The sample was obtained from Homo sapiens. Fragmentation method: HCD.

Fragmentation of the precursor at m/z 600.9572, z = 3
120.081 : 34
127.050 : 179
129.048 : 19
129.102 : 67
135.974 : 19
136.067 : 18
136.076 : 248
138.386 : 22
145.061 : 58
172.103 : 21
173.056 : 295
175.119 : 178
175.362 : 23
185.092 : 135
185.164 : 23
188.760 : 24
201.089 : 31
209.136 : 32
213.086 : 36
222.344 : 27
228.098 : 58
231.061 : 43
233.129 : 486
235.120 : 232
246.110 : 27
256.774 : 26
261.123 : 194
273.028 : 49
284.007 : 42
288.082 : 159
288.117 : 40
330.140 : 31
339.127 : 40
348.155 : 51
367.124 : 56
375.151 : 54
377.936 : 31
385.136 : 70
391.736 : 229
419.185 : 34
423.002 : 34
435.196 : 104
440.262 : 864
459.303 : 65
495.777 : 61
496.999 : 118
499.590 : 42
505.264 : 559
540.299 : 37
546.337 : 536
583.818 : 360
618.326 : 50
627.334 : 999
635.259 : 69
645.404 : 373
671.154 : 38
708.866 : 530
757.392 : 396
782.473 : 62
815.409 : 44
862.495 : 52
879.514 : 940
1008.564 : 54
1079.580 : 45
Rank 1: GDDPYSSAEPHVSGVKR - 0.99
Monoisotopic mass: 1799.8438 Da
Mass error: +3.3 ppm
Observed mass: 1799.850 Da
Order not fixed by the main ion series: G1-D2, G14-K16
Ion assignments: y1 at 175.119; y4 at 459.303; y5 at 546.337; y6 at 645.404; y7^2 at 391.736; y8 at 879.514; y8^2 at 440.262; y9 at 1008.564; y10^2 at 540.299; y11^2 at 583.818; y12^2 at 627.334; y13^2 at 708.866; y14^2 at 757.392; y14^3 at 505.264; b2 at 173.056; b3 at 288.082; b4 at 385.136; y8-17 at 862.495; y9-18^2 at 495.777; y12-18^2 at 618.326; b4-18 at 367.124; a2 at 145.061; internal DP-28 at 185.092; internal AE at 201.089; internal DP at 213.086; internal SSA-18 at 228.098; internal DD at 231.061; internal PY-28 at 233.129; internal PH at 235.120; internal SSA at 246.110; internal PY at 261.123; internal SAE at 288.117; internal PYS at 348.155; internal SSAE at 375.151; internal AEPH at 435.196; imm. Y at 136.076